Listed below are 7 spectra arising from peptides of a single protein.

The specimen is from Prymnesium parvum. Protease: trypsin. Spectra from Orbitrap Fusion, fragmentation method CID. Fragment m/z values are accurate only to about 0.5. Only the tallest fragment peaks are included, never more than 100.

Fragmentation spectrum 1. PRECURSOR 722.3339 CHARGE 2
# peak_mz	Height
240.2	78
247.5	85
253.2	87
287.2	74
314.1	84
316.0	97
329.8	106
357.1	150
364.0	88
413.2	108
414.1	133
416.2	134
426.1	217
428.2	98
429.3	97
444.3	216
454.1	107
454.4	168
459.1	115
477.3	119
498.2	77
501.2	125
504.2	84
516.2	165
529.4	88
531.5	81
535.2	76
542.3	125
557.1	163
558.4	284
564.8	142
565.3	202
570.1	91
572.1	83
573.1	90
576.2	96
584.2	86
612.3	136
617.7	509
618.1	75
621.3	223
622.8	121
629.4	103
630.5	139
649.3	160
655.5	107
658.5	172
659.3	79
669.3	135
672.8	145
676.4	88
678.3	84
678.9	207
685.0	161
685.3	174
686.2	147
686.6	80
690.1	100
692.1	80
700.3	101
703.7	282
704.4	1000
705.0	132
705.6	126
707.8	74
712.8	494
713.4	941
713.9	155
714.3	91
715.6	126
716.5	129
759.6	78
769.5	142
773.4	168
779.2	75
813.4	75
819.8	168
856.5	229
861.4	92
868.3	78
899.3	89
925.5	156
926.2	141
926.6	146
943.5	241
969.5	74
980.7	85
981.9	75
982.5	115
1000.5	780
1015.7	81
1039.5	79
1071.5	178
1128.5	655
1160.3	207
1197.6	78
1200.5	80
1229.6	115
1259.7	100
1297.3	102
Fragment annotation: y_4 454.4, y_6 +WE 769.5, y_7 +S 856.5, y_8 +S 943.5, y_9 +G 1000.5, y_10 +A 1071.5, y_11 +G 1128.5, y_11(2+) 564.8, y_12 +M 1259.7, y_12(2+) 630.5, y_13(2+) +P 678.9, b_3 +SPM 316.0, b_5 +GA 444.3, b_6 +G 501.2, b_9 +SSW 861.4, b_12 +EGL 1160.3, b_5-18 426.1, a_5 416.2, prec-18(2+) 713.4
First choice: SPMGAGSSWEGLHK
Confidence: 0.99
Next best: -

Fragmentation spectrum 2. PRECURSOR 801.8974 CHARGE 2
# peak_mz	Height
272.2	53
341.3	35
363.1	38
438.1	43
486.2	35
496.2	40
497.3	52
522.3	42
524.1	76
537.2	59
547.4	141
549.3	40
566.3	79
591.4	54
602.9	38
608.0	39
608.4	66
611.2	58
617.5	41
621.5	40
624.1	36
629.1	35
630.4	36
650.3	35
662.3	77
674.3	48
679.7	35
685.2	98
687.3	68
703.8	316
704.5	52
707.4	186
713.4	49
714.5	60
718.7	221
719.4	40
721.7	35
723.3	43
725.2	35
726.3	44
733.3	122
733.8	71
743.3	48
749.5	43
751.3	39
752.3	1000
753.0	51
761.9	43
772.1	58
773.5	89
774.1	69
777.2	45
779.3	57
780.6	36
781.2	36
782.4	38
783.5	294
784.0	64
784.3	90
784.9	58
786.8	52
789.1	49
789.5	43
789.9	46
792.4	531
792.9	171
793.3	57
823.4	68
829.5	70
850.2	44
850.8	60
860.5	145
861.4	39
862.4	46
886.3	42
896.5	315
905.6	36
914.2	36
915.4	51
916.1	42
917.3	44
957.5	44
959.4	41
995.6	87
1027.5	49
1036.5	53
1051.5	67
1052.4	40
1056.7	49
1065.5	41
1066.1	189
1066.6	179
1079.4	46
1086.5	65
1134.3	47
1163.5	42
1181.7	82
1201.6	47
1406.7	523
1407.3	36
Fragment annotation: y_4 547.4, y_5 +D 662.3, y_6 +A 733.3, y_7 +Y 896.5, y_8 +V 995.6, y_9 +A 1066.6, y_10 +D 1181.7, y_12 +PQ 1406.7, y_12(2+) 703.8, y_13(2+) +P 752.3, b_5 537.2, b_6 +A 608.4, b_7 +V 707.4, prec-18(2+) 792.4
First choice: VPPQDAVYADQLMR
Confidence: 0.99
Next best: -

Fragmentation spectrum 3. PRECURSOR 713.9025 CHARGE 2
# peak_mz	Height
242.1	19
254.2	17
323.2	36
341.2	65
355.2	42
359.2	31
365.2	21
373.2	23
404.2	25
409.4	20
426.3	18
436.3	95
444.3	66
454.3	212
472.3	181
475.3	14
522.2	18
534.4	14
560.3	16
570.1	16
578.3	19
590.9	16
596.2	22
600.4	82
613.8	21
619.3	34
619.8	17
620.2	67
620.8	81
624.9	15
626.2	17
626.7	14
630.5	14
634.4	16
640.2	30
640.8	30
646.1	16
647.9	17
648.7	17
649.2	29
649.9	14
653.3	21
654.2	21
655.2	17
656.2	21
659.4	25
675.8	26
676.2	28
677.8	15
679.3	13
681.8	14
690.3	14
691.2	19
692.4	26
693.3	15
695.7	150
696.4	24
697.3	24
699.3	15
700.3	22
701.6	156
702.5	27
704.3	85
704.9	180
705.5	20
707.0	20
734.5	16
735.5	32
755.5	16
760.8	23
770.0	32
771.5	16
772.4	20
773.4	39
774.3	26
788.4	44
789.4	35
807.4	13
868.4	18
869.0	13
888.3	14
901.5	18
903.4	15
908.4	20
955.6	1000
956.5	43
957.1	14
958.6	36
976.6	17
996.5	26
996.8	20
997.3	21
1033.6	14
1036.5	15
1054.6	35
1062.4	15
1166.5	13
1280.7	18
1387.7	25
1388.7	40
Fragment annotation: y_3 +WAK 404.2, y_6 +LAA 659.4, y_9 +PAQ 955.6, y_10 +V 1054.6, b_4 373.2, b_5 +V 472.3, b_7 +PA 640.2, b_4-18 355.2, b_5-18 454.3, a_5 444.3, prec-18(2+) 704.9, y_9 iso1 956.5
First choice: LSATVPAQLAAWAK
Confidence: 0.99
Next best: -

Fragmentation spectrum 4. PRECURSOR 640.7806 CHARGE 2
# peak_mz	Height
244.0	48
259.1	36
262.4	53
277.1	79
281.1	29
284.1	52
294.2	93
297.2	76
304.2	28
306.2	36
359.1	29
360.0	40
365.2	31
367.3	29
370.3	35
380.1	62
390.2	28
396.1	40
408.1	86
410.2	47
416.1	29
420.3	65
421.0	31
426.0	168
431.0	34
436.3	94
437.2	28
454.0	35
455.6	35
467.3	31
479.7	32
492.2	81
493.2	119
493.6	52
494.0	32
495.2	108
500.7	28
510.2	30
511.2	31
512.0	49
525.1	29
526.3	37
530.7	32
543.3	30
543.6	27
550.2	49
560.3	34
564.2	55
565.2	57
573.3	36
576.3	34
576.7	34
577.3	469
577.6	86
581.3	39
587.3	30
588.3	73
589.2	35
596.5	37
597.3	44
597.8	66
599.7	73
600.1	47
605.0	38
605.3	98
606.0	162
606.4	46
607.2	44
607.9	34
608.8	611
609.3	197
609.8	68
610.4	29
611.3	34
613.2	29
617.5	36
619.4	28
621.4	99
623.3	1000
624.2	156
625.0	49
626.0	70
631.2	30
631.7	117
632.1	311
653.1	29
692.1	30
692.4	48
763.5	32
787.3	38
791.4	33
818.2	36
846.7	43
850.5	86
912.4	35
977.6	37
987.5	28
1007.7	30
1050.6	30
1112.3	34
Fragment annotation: y_2 +M[Oxidation]K 294.2, y_3 +A 365.2, y_4 +A 436.3, y_5 +G 493.2, y_7 +QA 692.4, y_8 +A 763.5, y_9 +S 850.5, y_9(2+) 426.0, y_12(2+) +PDM[Oxidation] 605.3, b_3 +APD 284.1, b_11 987.5, prec-18(2+) 632.1, y_4 iso1 437.2
First choice: APDM[Oxidation]SAQAGAAM[Oxidation]K
Confidence: 0.99
Next best: -

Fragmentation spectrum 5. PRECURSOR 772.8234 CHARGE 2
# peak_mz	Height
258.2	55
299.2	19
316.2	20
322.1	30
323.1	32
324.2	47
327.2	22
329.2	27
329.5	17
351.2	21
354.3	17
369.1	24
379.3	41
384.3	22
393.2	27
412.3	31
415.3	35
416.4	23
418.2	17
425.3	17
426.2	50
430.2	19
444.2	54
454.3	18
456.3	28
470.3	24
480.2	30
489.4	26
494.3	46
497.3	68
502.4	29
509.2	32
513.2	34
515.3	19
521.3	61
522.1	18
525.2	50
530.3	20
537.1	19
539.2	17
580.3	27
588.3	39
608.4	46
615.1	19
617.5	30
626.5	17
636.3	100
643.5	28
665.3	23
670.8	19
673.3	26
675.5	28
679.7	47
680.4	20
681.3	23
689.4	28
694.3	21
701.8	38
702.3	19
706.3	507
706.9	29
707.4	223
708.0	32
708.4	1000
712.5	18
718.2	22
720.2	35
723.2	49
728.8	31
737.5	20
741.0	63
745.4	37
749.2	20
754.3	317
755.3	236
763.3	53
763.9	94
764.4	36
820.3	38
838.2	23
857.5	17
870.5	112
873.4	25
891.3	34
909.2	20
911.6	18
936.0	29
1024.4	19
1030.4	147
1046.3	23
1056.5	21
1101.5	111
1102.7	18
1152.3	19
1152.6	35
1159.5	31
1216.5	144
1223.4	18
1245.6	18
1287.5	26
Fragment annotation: y_2 +M[Oxidation]R 322.1, y_3 +A 393.2, y_4 +Q 521.3, y_5 +D 636.3, y_7 +YA 870.5, y_8 +C[Carbamidomethyl] 1030.4, y_9 +A 1101.5, y_10 +D 1216.5, y_11 +A 1287.5, b_3 +VSA 258.2, b_4 +A 329.2, b_5 +D 444.2, b_11 1152.6, y_6-18 689.4, b_5-18 426.2, b_6-18 497.3, b_9-18 891.3, prec-18(2+) 763.9, y_9 iso1 1102.7
First choice: VSAADAC[Carbamidomethyl]YADQAM[Oxidation]R
Confidence: 0.99
Next best: -

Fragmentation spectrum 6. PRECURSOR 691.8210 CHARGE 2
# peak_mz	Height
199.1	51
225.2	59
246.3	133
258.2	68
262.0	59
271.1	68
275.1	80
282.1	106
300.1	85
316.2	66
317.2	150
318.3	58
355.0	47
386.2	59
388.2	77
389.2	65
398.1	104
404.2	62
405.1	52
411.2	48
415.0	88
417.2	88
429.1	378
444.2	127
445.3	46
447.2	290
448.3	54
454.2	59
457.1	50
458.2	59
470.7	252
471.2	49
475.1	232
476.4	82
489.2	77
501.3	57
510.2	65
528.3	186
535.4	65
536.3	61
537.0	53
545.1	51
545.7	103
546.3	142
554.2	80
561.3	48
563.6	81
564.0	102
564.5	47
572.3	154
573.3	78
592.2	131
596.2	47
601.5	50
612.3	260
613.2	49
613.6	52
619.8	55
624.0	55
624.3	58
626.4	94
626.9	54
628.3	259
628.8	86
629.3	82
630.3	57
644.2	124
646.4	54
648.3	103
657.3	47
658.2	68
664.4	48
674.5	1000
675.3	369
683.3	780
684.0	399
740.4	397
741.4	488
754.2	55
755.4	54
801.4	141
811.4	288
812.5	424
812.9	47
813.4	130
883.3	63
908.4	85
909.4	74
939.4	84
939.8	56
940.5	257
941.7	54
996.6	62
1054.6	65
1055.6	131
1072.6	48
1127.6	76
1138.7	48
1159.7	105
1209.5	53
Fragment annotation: y_2 +AR 246.3, y_3 +A 317.2, y_4 +A 388.2, y_5 +S 475.1, y_6 +H 612.3, y_8 +GA 740.4, y_9 +A 811.4, y_11 +GA 939.4, y_12 +D 1054.6, y_12(2+) 528.3, y_13(2+) +A 563.6, b_3 +GAE 258.2, b_5 +AD 444.2, b_6 +G 501.3, b_7 +A 572.3, b_11 908.4, y_3-17 300.1, y_5-17 458.2, b_7-18 554.2, b_5 iso1 445.3, b_7 iso1 573.3, y_6 iso1 613.2
First choice: GAEADGAAGAHSAAAR
Confidence: 0.99
Next best: -

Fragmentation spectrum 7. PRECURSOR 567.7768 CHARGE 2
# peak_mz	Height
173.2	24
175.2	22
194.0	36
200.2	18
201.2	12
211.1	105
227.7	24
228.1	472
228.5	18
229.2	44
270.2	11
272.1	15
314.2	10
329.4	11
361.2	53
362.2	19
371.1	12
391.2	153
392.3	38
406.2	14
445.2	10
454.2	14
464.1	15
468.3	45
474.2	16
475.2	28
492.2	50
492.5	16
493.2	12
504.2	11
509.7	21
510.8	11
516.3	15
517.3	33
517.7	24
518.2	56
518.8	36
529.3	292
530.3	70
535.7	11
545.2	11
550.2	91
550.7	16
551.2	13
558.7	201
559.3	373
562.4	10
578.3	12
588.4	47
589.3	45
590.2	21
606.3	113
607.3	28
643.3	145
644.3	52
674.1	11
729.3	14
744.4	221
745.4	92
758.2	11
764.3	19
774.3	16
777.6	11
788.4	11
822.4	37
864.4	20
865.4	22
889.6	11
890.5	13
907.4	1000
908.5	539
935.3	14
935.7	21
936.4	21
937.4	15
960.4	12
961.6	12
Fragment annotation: y_1 +R 175.2, y_3 +GE 361.2, y_5 +PA 529.3, y_6 +N 643.3, y_7 +T 744.4, y_8 +Y 907.4, y_9(2+) +Q 518.2, b_2 +VQ 228.1, b_3 +Y 391.2, b_4 +T 492.2, b_5 +N 606.3, b_2-17 211.1, b_4-17 475.2, b_5-18 588.4, prec-18(2+) 558.7, b_3 iso1 392.3, y_5 iso1 530.3, b_5 iso1 607.3, y_6 iso1 644.3, y_7 iso1 745.4, y_8 iso1 908.5
First choice: VQYTNPAGER
Confidence: 0.99
Next best: -

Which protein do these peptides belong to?
LOV domain-containing protein (AB1Y20_009768, A0AB34K2J2).